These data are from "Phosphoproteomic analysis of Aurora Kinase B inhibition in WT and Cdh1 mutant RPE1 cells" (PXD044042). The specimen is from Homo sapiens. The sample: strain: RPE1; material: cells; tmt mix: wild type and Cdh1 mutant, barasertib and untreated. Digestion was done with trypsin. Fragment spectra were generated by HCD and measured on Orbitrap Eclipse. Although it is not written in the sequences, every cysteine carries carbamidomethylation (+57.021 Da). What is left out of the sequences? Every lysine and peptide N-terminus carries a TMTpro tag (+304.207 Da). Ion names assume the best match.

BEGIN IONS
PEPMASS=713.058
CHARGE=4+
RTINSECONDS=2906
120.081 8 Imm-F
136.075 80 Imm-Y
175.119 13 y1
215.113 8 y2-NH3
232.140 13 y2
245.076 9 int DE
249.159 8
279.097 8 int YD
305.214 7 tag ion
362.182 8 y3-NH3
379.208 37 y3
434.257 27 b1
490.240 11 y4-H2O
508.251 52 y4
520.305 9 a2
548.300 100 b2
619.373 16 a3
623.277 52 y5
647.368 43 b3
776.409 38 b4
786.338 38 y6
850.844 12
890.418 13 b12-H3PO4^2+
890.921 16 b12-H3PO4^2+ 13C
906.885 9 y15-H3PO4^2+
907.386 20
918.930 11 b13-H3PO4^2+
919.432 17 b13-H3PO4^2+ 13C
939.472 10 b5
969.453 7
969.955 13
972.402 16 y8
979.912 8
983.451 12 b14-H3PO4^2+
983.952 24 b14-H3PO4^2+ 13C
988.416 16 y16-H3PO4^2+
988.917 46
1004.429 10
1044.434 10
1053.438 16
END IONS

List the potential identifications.
ENVEYIEREES(+79.97)DGEYDEFGR (prob. 99%)